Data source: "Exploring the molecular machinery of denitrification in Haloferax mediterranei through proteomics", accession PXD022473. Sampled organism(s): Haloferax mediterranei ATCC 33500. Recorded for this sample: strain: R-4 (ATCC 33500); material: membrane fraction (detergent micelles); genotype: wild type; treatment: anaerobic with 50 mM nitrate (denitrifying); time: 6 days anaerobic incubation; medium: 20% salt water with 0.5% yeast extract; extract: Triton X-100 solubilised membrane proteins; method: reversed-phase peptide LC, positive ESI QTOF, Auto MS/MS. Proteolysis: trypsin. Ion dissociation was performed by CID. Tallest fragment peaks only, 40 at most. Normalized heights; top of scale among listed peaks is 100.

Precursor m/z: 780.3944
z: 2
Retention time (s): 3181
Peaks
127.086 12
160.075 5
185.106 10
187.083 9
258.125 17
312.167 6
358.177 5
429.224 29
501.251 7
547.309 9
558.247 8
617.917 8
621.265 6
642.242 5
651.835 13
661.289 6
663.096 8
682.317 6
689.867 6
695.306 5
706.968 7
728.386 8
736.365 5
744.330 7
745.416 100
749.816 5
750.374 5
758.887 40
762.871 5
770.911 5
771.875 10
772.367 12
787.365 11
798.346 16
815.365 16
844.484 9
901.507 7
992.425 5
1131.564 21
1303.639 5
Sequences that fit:
#1 AWK[+43.0058]DDGVPTTTGIR - 40%
Assignments:
745.416: y7
844.484: y8
901.507: y9
1131.564: y11
651.835: y12++
258.125: b2
429.224: b3
815.365: b7
728.386: y7-NH3
736.365: y13-NH3++
642.242: b5-NH3
798.346: b7-NH3
771.875: p-NH3++